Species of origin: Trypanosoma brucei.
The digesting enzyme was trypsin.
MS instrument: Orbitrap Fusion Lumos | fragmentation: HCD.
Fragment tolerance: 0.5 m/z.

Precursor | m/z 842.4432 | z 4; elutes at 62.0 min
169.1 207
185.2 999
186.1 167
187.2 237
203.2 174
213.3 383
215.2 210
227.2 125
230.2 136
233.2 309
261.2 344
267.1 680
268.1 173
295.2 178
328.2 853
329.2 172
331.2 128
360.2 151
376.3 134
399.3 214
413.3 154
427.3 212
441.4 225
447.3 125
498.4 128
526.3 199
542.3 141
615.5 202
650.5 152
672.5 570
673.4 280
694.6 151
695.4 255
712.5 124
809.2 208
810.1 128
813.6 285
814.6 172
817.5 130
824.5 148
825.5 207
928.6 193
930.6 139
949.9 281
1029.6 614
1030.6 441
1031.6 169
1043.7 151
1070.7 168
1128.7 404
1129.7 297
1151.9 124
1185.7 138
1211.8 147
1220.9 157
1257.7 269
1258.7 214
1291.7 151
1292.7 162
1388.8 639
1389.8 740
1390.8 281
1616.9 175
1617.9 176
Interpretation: LVDVLLFQHFGAEPAITDTNDNNGIGPAATKK
Certainty: highly likely
Modified residues: none | Formula: C150H236N40O48 | Precursor mass error: +5.4 ppm | Matched intensity: 37% | Bond coverage: 15 of 31 | Species: Trypanosoma brucei | Measured neutral mass: 3365.744 Da | Residues the ladder does not order: L1-V2, L5-Q8, F10-E13, P14-I16, T17-T19, N22-G24, P27-A28, T30-K32
Fragment annotation: {"y3": 376.3, "y4": 447.3, "y6": 615.5, "y7": 672.5, "y11": 1070.7, "y12": 1185.7, "y13++": 650.5, "y16": 1616.9, "y16++": 809.2, "y19++": 949.9, "y23++": 1151.9, "b2": 213.3, "b3": 328.2, "b4": 427.3, "b8": 928.6, "b24++": 1291.7, "y9-H2O": 824.5, "y9-NH3": 825.5, "a2": 185.2, "a4": 399.3, "y7 isotope": 673.4, "y16 isotope": 1617.9}